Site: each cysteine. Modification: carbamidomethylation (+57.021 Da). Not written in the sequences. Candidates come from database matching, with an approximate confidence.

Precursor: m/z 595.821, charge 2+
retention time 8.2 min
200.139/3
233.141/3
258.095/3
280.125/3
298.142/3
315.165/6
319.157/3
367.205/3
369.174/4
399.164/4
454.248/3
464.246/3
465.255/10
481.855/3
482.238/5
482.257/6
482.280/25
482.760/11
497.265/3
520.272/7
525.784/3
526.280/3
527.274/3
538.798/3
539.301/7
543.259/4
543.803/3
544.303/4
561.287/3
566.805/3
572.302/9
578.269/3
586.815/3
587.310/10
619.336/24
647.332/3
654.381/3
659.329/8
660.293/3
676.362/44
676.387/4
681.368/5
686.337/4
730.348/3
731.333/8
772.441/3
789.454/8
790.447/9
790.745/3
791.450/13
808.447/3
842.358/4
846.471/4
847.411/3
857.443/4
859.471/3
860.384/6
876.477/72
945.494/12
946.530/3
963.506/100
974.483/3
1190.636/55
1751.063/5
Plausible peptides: {"NLSSLGHHLGR": "confident, 99%"}
PTMs: none | Elemental formula: C50H83N19O15 | Calculated monoisotopic mass: 1189.6316 Da | Matched intensity: 69% | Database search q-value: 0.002 | Cleavage: one end was not made by the enzyme
Explained peaks:
200.139/3 a2
233.141/3 unassigned
258.095/3 unassigned
280.125/3 unassigned
298.142/3 b3-NH3
315.165/6 b3
319.157/3 unassigned
367.205/3 unassigned
369.174/4 unassigned
399.164/4 unassigned
454.248/3 unassigned
464.246/3 unassigned
465.255/10 y4-NH3
481.855/3 unassigned
482.238/5 unassigned
482.257/6 y9 2+
482.280/25 y4
482.760/11 unassigned
497.265/3 b5-H2O
520.272/7 unassigned
525.784/3 unassigned
526.280/3 unassigned
527.274/3 unassigned
538.798/3 y10 2+
539.301/7 unassigned
543.259/4 unassigned
543.803/3 unassigned
544.303/4 a6
561.287/3 unassigned
566.805/3 unassigned
572.302/9 b6
578.269/3 unassigned
586.815/3 precursor-H2O 2+
587.310/10 precursor-NH3 2+
619.336/24 y5
647.332/3 unassigned
654.381/3 unassigned
659.329/8 y6-NH3
660.293/3 unassigned
676.362/44 y6
676.387/4 unassigned
681.368/5 unassigned
686.337/4 unassigned
730.348/3 unassigned
731.333/8 unassigned
772.441/3 unassigned
789.454/8 y7
790.447/9 unassigned
790.745/3 unassigned
791.450/13 unassigned
808.447/3 unassigned
842.358/4 unassigned
846.471/4 unassigned
847.411/3 unassigned
857.443/4 unassigned
859.471/3 unassigned
860.384/6 unassigned
876.477/72 y8
945.494/12 y9-H2O
946.530/3 unassigned
963.506/100 y9
974.483/3 unassigned
1190.636/55 precursor
1751.063/5 unassigned

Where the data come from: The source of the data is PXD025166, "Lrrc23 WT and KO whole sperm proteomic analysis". The origin of the sample is Mus musculus. Conditions of this sample: material: sperm; genotype: wild type; extract: urea lysate, trypsin digest. Digestion was done with trypsin. Acquired on timsTOF Pro.